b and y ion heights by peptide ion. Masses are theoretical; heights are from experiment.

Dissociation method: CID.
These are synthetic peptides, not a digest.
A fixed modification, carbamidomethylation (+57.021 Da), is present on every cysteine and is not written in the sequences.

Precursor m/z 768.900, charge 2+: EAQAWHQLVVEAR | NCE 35
246.156=21% y2
329.146=6% b3
375.199=13% y3
400.183=6% b4
474.267=25% y4
476.272=9% y8^2+
569.312=13% y9^2+
573.336=23% y5
586.262=10% b5
604.830=9% y10^2+
668.860=8% y11^2+
681.844=2% b12^2+
686.420=29% y6
704.378=14% y12^2+
723.321=22% b6
814.478=51% y7
851.379=12% b7
951.537=100% y8
964.464=13% b8
1063.532=18% b9
1137.616=37% y9
1162.600=12% b10
1208.653=15% y10
1291.643=21% b11
1336.712=1% y11
1362.680=5% b12

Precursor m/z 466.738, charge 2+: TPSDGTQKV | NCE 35
199.108=24% b2
246.181=12% y2
286.140=3% b3
367.688=9% y7^2+
374.240=3% y3
401.167=16% b4
408.198=19% b8^2+
416.214=100% y8^2+
458.188=60% b5
475.287=3% y4
532.309=23% y5
559.236=4% b6
647.336=13% y6
687.294=24% b7
734.368=50% y7
815.389=15% b8
831.421=4% y8

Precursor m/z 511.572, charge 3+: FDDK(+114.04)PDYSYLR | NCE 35
175.119=4% y1
226.137=4% y3^2+
263.103=26% b2
269.653=9% y4^2+
288.203=24% y2
310.637=4% b4^2+
351.184=27% y5^2+
359.164=15% b5^2+
378.130=14% b3
408.698=2% y6^2+
416.677=25% b6^2+
451.266=72% y3
457.224=100% y7^2+
498.209=50% b7^2+
538.298=89% y4
541.725=23% b8^2+
578.293=29% y8^2+
620.267=48% b4
623.257=5% b9^2+
635.807=56% y9^2+
679.799=3% b10^2+
693.320=21% y10^2+
701.362=37% y5
816.389=10% y6
832.347=15% b6
913.441=15% y7
995.411=5% b7
1082.443=1% b8